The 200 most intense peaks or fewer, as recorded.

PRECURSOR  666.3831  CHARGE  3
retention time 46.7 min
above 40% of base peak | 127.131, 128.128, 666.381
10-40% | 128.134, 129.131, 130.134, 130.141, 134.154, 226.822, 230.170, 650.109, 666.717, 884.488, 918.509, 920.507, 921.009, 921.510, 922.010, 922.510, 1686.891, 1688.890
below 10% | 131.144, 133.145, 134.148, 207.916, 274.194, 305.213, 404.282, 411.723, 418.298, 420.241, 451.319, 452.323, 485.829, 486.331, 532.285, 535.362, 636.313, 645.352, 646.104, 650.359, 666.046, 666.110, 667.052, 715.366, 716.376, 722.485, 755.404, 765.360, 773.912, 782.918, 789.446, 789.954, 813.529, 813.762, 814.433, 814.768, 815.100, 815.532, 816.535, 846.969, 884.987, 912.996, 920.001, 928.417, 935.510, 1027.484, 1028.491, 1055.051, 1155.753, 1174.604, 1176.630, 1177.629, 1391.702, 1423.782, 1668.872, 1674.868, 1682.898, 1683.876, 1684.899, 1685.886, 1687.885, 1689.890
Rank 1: [+304.2071]-DSQ[+0.9840]EYVSK[+304.2071]K[+304.2071] (0.98)
Elemental formula: C70[13C]21H148N14[15N]6O28
Error: -1.2 ppm
Explained intensity: 56%
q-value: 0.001
Residues whose order the peaks leave open: S2-Q3, S7-K8
Fragment annotation:
ion	m/z
reporter	127.13
reporter	128.13
reporter	128.13
reporter	129.13
reporter	130.13
reporter	130.14
reporter	131.14
reporter	133.15
reporter	134.15
reporter	134.15
cleaved tag	305.21
b1	420.24
y1	451.32
y1 isotope	452.32
y3++	485.83
y3++ isotope	486.33
y4++	535.36
b3	636.31
p+++	666.38
p+++ isotope	666.72
p+++ 2nd isotope	667.05
b4	765.36
b8++	773.91
y8++	789.45
y8++ isotope	789.95
b5	928.42
b6	1027.48
b6 isotope	1028.49

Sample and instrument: Protein cleavage by trypsin. MS instrument: Orbitrap Fusion Lumos.